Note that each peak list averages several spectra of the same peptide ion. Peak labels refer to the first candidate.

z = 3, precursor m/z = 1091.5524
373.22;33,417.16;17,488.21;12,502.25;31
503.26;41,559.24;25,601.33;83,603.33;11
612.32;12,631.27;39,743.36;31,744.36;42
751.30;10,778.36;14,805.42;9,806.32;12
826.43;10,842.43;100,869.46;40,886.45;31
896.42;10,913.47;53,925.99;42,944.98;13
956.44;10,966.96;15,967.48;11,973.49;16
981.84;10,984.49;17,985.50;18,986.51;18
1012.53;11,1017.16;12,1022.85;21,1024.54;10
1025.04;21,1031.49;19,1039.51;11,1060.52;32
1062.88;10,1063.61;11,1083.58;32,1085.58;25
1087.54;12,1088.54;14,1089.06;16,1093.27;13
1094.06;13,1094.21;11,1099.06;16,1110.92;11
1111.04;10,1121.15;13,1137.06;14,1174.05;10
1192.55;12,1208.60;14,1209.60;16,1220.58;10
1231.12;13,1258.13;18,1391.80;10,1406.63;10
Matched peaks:
373.22,y3 +PTR
502.25,y4 +E
601.33,y5 +V
886.45,y8 +DGI
973.49,y9 +S
1060.52,y10 +S
417.16,b4
488.21,b5 +A
559.24,b6 +A
743.36,b8 +AL
842.43,b9 +V
913.47,b10 +A
984.49,b11 +A
1083.58,b12 +V
956.44,y9-17
631.27,y12-17^2
896.42,b10-17
967.48,b11-17
985.50,b11 13C
986.51,b11 13C2
Shortlist:
  NSSQAAALVAAVLQGDAGLIGSAM(+15.99)SSDGIVEPTR: 90%
Formula: C136H230N40O51S | Monoisotopic mass: 3271.6354 Da | Matched intensity: 47% | Backbone bonds with an ion: 14 of 33 | Order not fixed by the main ion series: N1-Q4, A7-L8, L13-M24, D27-I29, P32-R34

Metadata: Sample: Zea mays. Fragmentation was done with CID.